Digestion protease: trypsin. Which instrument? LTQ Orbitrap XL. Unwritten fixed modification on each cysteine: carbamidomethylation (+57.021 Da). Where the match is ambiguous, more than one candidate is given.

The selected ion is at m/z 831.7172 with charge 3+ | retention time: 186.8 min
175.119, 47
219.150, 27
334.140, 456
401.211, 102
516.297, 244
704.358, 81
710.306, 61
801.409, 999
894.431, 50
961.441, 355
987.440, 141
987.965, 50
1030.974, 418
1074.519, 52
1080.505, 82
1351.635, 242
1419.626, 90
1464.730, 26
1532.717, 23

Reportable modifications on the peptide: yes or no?
No, nothing to report.

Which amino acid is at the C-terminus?
Residue: arginine (R).

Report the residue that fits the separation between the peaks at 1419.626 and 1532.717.
Taking the difference yields 113.091, in agreement with leucine or isoleucine (L/I), residue mass 113.084.

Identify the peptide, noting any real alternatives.
ADFVSADGEHLGGYICPGMPLMR [99%]

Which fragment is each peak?
- 175.12: y1
- 334.14: b3
- 401.21: y7^2+
- 516.30: y4
- 704.36: y6
- 710.31: b14^2+
- 801.41: y7
- 894.43: y16^2+
- 961.44: y8
- 987.44: y18^2+
- 1030.97: y19^2+
- 1074.52: y9
- 1080.51: y20^2+
- 1351.64: y12
- 1419.63: b14
- 1464.73: y13
- 1532.72: b15

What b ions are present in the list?
b3, b14 and b15.

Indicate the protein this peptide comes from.
Type III pantothenate kinase (coaX, Q88QQ0), residues 129 to 151.

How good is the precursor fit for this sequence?
Computed m/z 831.7168, giving +0.4 ppm error.